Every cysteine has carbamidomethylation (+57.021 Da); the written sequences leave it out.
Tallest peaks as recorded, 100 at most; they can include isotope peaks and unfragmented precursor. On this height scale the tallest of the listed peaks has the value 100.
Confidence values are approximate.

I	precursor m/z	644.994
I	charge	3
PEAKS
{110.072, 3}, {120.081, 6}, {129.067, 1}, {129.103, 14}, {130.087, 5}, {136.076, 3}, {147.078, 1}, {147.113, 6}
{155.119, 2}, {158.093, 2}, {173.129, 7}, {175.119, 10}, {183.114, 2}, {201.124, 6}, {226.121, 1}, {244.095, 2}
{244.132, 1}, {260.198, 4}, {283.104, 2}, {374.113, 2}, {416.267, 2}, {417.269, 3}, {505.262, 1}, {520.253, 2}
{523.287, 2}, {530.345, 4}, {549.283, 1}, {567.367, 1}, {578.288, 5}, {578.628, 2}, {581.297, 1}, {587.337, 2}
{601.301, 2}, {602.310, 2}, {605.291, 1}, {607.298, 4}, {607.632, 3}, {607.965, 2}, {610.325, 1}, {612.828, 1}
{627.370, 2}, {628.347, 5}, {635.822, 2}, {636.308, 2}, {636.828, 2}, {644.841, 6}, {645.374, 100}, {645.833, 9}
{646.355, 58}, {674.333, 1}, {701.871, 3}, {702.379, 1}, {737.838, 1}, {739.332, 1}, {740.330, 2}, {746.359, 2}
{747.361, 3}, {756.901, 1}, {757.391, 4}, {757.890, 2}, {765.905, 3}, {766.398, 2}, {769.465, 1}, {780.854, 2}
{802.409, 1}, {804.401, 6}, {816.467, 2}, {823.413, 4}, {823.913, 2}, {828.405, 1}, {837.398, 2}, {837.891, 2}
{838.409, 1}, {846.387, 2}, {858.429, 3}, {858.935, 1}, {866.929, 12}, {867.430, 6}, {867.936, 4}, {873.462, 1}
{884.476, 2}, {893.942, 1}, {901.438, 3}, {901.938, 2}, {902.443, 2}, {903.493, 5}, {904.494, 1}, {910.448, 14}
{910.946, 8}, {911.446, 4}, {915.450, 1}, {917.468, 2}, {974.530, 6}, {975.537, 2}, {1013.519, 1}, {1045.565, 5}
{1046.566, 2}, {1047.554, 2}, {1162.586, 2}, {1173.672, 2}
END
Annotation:
147.113	y1+ +K
260.198	y2+ +L
816.467	y7+
903.493	y8+ +S
974.530	y9+ +A
1045.565	y10+ +A
523.287	y10++
1173.672	y11+ +K
587.337	y11++
701.871	y13++ +ND
765.905	y14++ +Q
823.413	y15++ +D
866.929	y16++ +S
578.288	y16+++
910.448	y17++ +S
607.298	y17+++
201.124	b2+ +LS
837.398	b16++
893.942	b17++ +L
129.103	y1-H2O+
130.087	y1-NH3+
756.901	y14-H2O++
757.391	y14-NH3++
901.438	y17-H2O++
183.114	b2-H2O+
173.129	a2+
244.095	int(DQ)
244.132	int(DK)
578.628	y16+++ isotope
607.632	y17+++ isotope
607.965	y17+++ 2nd isotope
702.379	y13++ isotope
757.890	y14-NH3++ isotope
823.913	y15++ isotope
867.430	y16++ isotope
867.936	y16++ 2nd isotope
901.938	y17-H2O++ isotope
902.443	y17-H2O++ 2nd isotope
904.494	y8+ isotope
910.946	y17++ isotope
911.446	y17++ 2nd isotope
975.537	y9+ isotope
1046.566	y10+ isotope
Rank 1: LSSDQNDKAASAAREELK (confident)
Mods: none
Molecular formula: C78H133N25O32
Explained intensity: 37%
Precursor neutral mass: 1931.960 Da

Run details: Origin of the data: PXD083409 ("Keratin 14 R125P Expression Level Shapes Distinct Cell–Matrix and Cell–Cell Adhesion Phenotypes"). The analysed material came from Homo sapiens. The sample: material: integrin adhesion complexes from keratinocytes; time: 72 h culture; extract: DTBP-crosslinked integrin adhesion complex isolation, in-gel trypsin digestion. The protein sample was treated with trypsin for digestion. The spectra were recorded on Q Exactive HF.